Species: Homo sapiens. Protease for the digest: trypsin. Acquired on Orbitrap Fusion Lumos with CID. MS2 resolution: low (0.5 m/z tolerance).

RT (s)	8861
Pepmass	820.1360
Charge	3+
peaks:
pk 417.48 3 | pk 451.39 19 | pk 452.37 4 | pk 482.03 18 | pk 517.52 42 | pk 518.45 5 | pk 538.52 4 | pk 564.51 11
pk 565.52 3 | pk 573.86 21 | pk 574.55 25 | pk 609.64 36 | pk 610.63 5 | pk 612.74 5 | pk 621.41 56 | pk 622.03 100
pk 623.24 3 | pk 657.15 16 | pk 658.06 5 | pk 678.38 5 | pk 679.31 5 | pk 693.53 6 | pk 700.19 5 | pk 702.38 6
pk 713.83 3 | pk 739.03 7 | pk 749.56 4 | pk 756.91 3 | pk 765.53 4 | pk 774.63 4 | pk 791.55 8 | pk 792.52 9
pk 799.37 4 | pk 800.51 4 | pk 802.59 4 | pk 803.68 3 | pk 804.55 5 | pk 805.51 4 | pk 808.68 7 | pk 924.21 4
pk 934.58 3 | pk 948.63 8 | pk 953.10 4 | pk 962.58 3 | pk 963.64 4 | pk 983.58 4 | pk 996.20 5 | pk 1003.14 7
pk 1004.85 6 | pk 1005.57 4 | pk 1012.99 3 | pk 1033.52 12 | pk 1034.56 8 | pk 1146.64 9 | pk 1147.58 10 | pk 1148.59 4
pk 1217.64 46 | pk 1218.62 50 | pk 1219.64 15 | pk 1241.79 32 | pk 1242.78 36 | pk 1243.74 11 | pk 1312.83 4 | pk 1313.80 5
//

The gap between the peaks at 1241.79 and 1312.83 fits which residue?
The residue matching the gap of 71.04 is alanine (A), residue mass 71.04.

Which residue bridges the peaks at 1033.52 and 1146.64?
They sit 113.12 apart, and that matches leucine or isoleucine (L/I) (residue mass 113.08).

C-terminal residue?
It is lysine (K).

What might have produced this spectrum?
(tmtpro)-SYFMEAIAPPLLQELK(tmtpro)
Probability correct: 0.99

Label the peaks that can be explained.
451.39 is y1+, 564.51 is y2+, 693.53 is y3+, 934.58 is y5+, 1241.79 is y8+, 621.41 is y8++, 1312.83 is y9+, 657.15 is y9++, 702.38 is b3+, 962.58 is b5+, 482.03 is b5++, 1033.52 is b6+, 517.52 is b6++, 1146.64 is b7+, 573.86 is b7++, 1217.64 is b8+, 609.64 is b8++, 1005.57 is a6+, 452.37 is y1+ isotope, 565.52 is y2+ isotope, 1034.56 is b6+ isotope

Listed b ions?
b3, b5, b6, b7 and b8.

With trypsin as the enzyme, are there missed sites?
None present.

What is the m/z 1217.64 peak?
m/z 1217.64, ion b8+, the first 8 residues (SYFMEAIA), charge 1+.

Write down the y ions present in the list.
y1, y2, y3, y5, y8 and y9.